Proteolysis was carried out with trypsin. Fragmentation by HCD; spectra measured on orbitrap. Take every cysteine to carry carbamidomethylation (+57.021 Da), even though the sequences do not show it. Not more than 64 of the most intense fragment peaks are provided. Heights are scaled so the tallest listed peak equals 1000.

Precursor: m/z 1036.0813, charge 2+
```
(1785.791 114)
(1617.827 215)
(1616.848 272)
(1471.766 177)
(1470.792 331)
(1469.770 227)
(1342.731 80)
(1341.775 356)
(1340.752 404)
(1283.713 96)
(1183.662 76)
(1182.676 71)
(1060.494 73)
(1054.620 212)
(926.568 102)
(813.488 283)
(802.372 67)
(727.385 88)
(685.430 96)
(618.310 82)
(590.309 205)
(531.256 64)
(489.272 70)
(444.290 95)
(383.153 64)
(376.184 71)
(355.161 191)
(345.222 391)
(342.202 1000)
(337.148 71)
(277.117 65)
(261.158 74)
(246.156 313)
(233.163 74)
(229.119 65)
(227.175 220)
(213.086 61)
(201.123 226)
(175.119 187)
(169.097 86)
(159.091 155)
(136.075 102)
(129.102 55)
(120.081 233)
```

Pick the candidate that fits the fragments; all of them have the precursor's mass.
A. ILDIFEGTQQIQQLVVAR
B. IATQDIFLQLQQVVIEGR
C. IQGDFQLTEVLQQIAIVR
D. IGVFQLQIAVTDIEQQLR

Chosen: A (ILDIFEGTQQIQQLVVAR).

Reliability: confident, 99%
Peaks accounted for: 342.202 -> b3 | 1340.752 -> y12 | 345.222 -> y3 | 246.156 -> y2 | 813.488 -> y7 | 1616.848 -> y14 | 120.081 -> F immonium | 1469.770 -> y13 | 201.123 -> int. LD-CO | 227.175 -> b2 | 1054.620 -> y9 | 175.119 -> y1 | 926.568 -> y8 | 1283.713 -> y11 | 685.430 -> y6 | 444.290 -> y4 | 233.163 -> int. IF-CO | 261.158 -> int. IF | 1182.676 -> y10 | 376.184 -> int. DIF | 229.119 -> int. LD | 277.117 -> int. FE